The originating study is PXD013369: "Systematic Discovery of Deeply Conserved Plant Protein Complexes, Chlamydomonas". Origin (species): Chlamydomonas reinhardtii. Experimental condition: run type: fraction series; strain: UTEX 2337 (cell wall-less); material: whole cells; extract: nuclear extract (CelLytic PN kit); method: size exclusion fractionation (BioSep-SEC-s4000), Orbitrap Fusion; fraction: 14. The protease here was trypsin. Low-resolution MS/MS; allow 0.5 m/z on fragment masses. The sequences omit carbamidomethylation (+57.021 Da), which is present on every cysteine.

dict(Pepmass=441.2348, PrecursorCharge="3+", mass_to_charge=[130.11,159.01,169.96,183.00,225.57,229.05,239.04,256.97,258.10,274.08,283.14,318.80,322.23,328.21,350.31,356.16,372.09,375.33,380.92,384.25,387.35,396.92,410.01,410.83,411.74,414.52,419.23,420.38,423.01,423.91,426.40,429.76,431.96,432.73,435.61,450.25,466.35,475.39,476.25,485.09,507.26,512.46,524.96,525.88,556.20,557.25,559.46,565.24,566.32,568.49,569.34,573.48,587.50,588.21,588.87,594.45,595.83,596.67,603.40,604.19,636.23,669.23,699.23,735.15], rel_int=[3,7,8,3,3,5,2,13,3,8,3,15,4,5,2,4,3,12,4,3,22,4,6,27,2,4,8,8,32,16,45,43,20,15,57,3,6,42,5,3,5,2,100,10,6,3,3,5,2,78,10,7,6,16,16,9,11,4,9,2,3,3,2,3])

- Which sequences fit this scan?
  WSVEALADKFR
How sure: near certain
Other possibilities: none

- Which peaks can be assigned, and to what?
  274.08 -> b2; 318.80 -> y5(2+); 322.23 -> y2; 375.33 -> y6(2+); 410.83 -> y7(2+); 435.61 -> precursor-H2O(3+); 450.25 -> y3; 475.39 -> y8(2+); 524.96 -> y9(2+); 568.49 -> y10(2+); 636.23 -> y5

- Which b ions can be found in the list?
  b2.